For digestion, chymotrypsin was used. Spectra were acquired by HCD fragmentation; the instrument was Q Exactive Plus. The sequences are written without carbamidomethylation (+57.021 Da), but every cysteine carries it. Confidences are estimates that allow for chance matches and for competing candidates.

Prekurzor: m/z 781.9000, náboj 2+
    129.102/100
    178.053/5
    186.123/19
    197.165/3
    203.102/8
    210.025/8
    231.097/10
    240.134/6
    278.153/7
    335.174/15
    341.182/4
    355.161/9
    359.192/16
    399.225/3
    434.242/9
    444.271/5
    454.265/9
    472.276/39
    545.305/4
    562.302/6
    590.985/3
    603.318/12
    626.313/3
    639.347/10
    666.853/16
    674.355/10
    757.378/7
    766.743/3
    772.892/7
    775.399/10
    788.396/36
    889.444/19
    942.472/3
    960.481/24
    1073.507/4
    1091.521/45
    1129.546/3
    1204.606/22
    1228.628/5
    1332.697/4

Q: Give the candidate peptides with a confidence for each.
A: TEKIMATPEQVGKM (99%)

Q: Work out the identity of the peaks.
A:
186.123	GK internal
203.102	a2
231.097	b2
278.153	y2
335.174	y3
341.182	b3-H2O
355.161	PEQ internal
359.192	b3
434.242	y4
454.265	b4-H2O
472.276	b4
562.302	y5
603.318	b5
639.347	PEQVGK internal
666.853	y12++
674.355	b6
772.892	parent-H2O++
775.399	b7
788.396	y7
889.444	y8
942.472	y9-H2O
960.481	y9
1073.507	y10-H2O
1091.521	y10
1129.546	b10
1204.606	y11
1228.628	b11
1332.697	y12